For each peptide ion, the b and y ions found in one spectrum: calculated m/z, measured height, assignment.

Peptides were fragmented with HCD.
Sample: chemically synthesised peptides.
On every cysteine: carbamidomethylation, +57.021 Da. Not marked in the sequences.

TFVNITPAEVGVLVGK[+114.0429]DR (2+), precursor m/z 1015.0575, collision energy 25
175.119 2% [y1]
249.123 9% [b2]
290.146 2% [y2]
348.192 3% [b3]
462.235 12% [b4]
532.284 1% [y3]
575.319 17% [b5]
589.305 10% [y4]
676.366 17% [b6]
677.378 10% [y12(2+)]
688.374 5% [y5]
727.902 6% [y13(2+)]
784.444 2% [y14(2+)]
801.458 9% [y6]
841.465 4% [y15(2+)]
844.456 1% [b8]
890.999 5% [y16(2+)]
900.526 3% [y7]
957.548 17% [y8]
973.499 2% [b9]
1056.616 9% [y9]
1072.567 3% [b10]
1185.659 5% [y10]
1228.657 2% [b12]
1256.696 3% [y11]
1353.749 100% [y12]
1454.796 41% [y13]
1567.880 4% [y14]
1681.923 4% [y15]

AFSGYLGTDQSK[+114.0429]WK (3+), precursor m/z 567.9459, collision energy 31
147.113 20% [y1]
219.113 56% [b2]
288.169 2% [y3(2+)]
306.145 7% [b3]
333.192 34% [y2]
395.714 1% [y5(2+)]
453.227 4% [y6(2+)]
503.751 7% [y7(2+)]
526.230 5% [b5]
532.262 11% [y8(2+)]
575.330 22% [y3]
588.804 30% [y9(2+)]
639.314 3% [b6]
662.362 46% [y4]
670.336 10% [y10(2+)]
696.335 5% [b7]
698.846 6% [y11(2+)]
742.362 17% [y12(2+)]
790.421 22% [y5]
815.897 3% [y13(2+)]
905.448 33% [y6]
1006.495 23% [y7]
1063.517 100% [y8]
1176.601 17% [y9]

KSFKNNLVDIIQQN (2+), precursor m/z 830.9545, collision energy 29
133.061 50% [y1]
216.134 5% [b2]
261.119 100% [y2]
363.203 8% [b3]
389.178 61% [y3]
416.737 2% [b7(2+)]
466.272 6% [b8(2+)]
491.298 19% [b4]
502.262 23% [y4]
523.785 53% [b9(2+)]
580.327 58% [b10(2+)]
605.341 4% [b5]
615.346 8% [y5]
636.869 24% [b11(2+)]
700.898 32% [b12(2+)]
719.383 9% [b6]
730.373 6% [y6]
764.928 39% [b13(2+)]
829.441 4% [y7]
832.468 29% [b7]
931.536 51% [b8]
942.525 2% [y8]
1046.563 37% [b9]
1159.647 66% [b10]
1272.731 78% [b11]
1400.790 21% [b12]

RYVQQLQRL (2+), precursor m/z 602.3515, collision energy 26
132.102 3% [y1]
288.203 5% [y2]
320.172 3% [b2]
338.182 9% [b5(2+)]
394.724 6% [b6(2+)]
416.262 3% [y3]
419.240 12% [b3]
529.346 4% [y4]
536.804 100% [b8(2+)]
547.299 16% [b4]
675.357 20% [b5]
785.463 6% [y6]
788.441 24% [b6]
884.531 6% [y7]
916.500 21% [b7]
1047.595 26% [y8]

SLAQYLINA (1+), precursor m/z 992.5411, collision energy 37
201.123 100% [b2]
204.098 13% [y2]
272.160 55% [b3]
317.182 3% [y3]
400.219 34% [b4]
563.282 32% [b5]
676.366 7% [b6]

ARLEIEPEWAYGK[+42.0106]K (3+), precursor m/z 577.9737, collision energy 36
147.113 9% [y1]
317.218 26% [y2]
341.230 3% [b3]
374.240 44% [y3]
462.235 6% [y7(2+)]
470.272 59% [b4]
510.761 6% [y8(2+)]
537.303 60% [y4]
562.790 3% [b9(2+)]
583.356 38% [b5]
608.340 54% [y5]
712.399 100% [b6]
794.420 40% [y6]
809.452 2% [b7]
923.462 10% [y7]
938.494 61% [b8]
1020.515 11% [y8]
1124.573 1% [b9]

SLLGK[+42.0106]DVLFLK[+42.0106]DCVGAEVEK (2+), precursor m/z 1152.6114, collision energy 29
147.113 32% [y1]
201.123 47% [b2]
276.155 26% [y2]
314.207 25% [b3]
371.229 8% [b4]
375.224 37% [y3]
504.266 35% [y4]
541.334 13% [b5]
575.304 37% [y5]
632.325 100% [y6]
656.361 41% [b6]
731.393 33% [y7]
755.430 32% [b7]
868.514 15% [b8]
891.424 65% [y8]
1006.451 100% [y9]
1015.582 14% [b9]
1176.557 95% [y10]
1289.641 81% [y11]
1436.709 99% [y12]
1549.793 74% [y13]
1648.861 10% [y14]
1763.888 25% [y15]

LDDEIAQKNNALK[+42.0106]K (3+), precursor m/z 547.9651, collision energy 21
147.113 1% [y1]
229.118 21% [b2]
344.145 5% [b3]
429.264 5% [y7(2+)]
430.302 7% [y3]
473.188 9% [b4]
493.293 7% [y8(2+)]
501.340 5% [y4]
514.256 2% [b9(2+)]
528.812 39% [y9(2+)]
571.278 6% [b10(2+)]
585.354 25% [y10(2+)]
586.272 6% [b5]
606.796 6% [b11(2+)]
615.382 2% [y5]
649.875 12% [y11(2+)]
707.388 100% [y12(2+)]
729.425 2% [y6]
748.391 1% [b13(2+)]
764.902 77% [y13(2+)]
785.368 2% [b7]

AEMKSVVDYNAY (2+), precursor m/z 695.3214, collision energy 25
182.081 52% [y1]
201.087 34% [b2]
253.118 58% [y2]
332.127 9% [b3]
367.161 14% [y3]
430.713 9% [b8(2+)]
460.222 8% [b4]
512.244 22% [b9(2+)]
530.225 5% [y4]
547.254 12% [b5]
569.266 72% [b10(2+)]
595.282 2% [y10(2+)]
604.784 100% [b11(2+)]
645.251 5% [y5]
646.323 29% [b6]
744.320 6% [y6]
745.391 74% [b7]
860.418 83% [b8]
930.420 2% [y8]
1023.482 60% [b9]
1058.515 4% [y9]
1137.525 45% [b10]
1189.556 8% [y10]
1208.562 22% [b11]

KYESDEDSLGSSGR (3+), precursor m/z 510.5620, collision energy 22
232.117 2% [y5(2+)]
232.140 1% [y2]
288.659 6% [y6(2+)]
319.172 5% [y3]
332.175 2% [y7(2+)]
406.204 13% [y4]
421.208 3% [b3]
434.172 2% [b7(2+)]
463.226 100% [y5]
477.688 9% [b8(2+)]
511.723 6% [y10(2+)]
534.230 2% [b9(2+)]
562.741 2% [b10(2+)]
576.310 8% [y6]
623.267 2% [b5]
663.342 3% [y7]
752.310 3% [b6]
867.337 8% [b7]
954.369 29% [b8]
1067.453 1% [b9]

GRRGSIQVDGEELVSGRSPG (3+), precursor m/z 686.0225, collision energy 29
173.092 13% [y2]
185.619 2% [b3(2+)]
260.124 3% [y3]
314.188 2% [b6(2+)]
378.217 4% [b7(2+)]
427.751 3% [b8(2+)]
473.247 4% [y5]
485.265 100% [b9(2+)]
514.284 2% [b5]
560.279 15% [y6]
578.297 5% [b11(2+)]
642.818 15% [b12(2+)]
659.347 12% [y7]
699.360 10% [b13(2+)]
748.894 6% [b14(2+)]
772.431 9% [y8]
792.410 3% [b15(2+)]
901.474 5% [y9]
1030.516 3% [y10]
1087.538 31% [y11]
1202.565 4% [y12]

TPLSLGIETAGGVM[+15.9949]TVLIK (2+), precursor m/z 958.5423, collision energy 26
147.113 13% [y1]
199.108 13% [b2]
260.197 20% [y2]
312.192 33% [b3]
373.281 40% [y3]
399.224 47% [b4]
512.308 40% [b5]
569.329 40% [b6]
682.413 53% [b7]
720.432 13% [y6]
802.950 13% [y16(2+)]
811.456 47% [b8]
859.492 7% [y17(2+)]
876.522 27% [y8]
908.018 20% [y18(2+)]
912.504 20% [b9]
933.544 80% [y9]
983.541 27% [b10]
1004.581 47% [y10]
1040.562 13% [b11]
1105.629 67% [y11]
1196.652 13% [b13]
1234.671 100% [y12]
1347.755 27% [y13]
1404.777 87% [y14]
1517.861 20% [y15]
1543.804 7% [b16]
1604.893 13% [y16]